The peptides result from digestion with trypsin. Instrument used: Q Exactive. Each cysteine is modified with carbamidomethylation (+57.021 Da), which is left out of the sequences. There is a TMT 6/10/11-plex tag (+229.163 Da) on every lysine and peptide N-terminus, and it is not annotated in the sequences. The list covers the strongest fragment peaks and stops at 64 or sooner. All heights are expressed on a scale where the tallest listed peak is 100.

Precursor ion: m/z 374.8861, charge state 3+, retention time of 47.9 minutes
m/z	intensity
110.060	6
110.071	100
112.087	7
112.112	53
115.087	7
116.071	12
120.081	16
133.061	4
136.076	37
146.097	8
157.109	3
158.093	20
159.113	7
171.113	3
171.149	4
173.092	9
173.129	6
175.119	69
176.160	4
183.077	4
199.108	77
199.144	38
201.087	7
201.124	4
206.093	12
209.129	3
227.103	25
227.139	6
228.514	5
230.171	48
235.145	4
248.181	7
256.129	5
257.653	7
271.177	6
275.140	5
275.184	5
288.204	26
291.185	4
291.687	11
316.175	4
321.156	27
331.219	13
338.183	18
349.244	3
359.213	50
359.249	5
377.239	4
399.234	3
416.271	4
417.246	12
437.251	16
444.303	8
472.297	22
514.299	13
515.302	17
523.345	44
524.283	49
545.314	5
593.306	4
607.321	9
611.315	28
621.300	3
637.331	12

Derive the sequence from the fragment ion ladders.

Converting the precursor at m/z 374.8861 (3+) to neutral mass gives 1121.636 Da.

y series, C-terminal residue first, counted from water plus a proton (19.018):
y1 175.119: +156.101 = R
y2 288.204: +113.085 = L/I
y3 417.246: +129.042 = E
y4 514.299: +97.053 = P
Final y -> MH+: 608.34 = an unresolved gap

Starting from a proton (1.007), the b series reads from the N-terminus:
b1 359.213: +358.206 = E with the terminal +229.16
b2 472.297: +113.084 = L/I

From b 472.297, y 514.299 and the neutral mass: 137.06 = H

The spectrum matches ELHPELR, whose calculated mass is 1121.640 Da. The masses do not tell L from I, so that choice is not read from the ladders.

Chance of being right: 98%
Explained peaks:
110.071 → imm(H)
175.119 → y1
359.213 → b1
230.171 → tag ion
288.204 → y2
472.297 → b2
158.093 → y1-17
331.219 → a1
514.299 → y4
417.246 → y3
444.303 → a2
257.653 → y4^2+
112.087 → imm(R-17)
271.177 → y2-17
399.234 → y3-18
209.129 → y3^2+
157.109 → y1-18